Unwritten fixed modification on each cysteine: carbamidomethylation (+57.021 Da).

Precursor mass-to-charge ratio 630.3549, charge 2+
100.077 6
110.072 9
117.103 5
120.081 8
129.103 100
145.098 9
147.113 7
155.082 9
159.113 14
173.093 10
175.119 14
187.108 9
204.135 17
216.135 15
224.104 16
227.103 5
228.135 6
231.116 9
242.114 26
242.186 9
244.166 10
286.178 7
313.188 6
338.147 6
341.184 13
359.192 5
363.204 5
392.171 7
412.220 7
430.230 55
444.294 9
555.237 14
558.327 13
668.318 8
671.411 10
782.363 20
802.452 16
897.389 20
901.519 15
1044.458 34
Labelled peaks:
- 129.103: y1-H2O
- 145.098: a2
- 147.113: y1
- 155.082: b2-H2O
- 173.093: b2
- 187.108: y2-NH3
- 204.135: y2
- 242.114: b3-H2O
- 286.178: int SVV
- 341.184: b4-H2O
- 359.192: b4
- 412.220: y4-H2O
- 430.230: y4
- 558.327: y5
- 671.411: y6
- 802.452: y7
- 901.519: y8
Top hit: ATSVVMLKPEGK
Assignment confidence: near certain
Mass error: -0.2 ppm
Protein match: H/ACA ribonucleoprotein complex subunit 2 (NCU08951, Q1K6L4)
Position in protein: 176-187
Species: Neurospora crassa
Measured neutral mass: 1258.695 Da
Order taken from the database: A1-T2, S3-V4, P9-E10

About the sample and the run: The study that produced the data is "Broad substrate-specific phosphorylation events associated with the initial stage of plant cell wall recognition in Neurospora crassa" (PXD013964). The origin of the sample is Neurospora crassa. Sample conditions: strain: FGSC 2489; genotype: wild type; medium: Vogel's salts, pre-grown on 2% sucrose; treatment: D-xylose; dose: 2 mM; time: 2 minute. The digestion used trypsin. Mass spectrometer used: Q Exactive.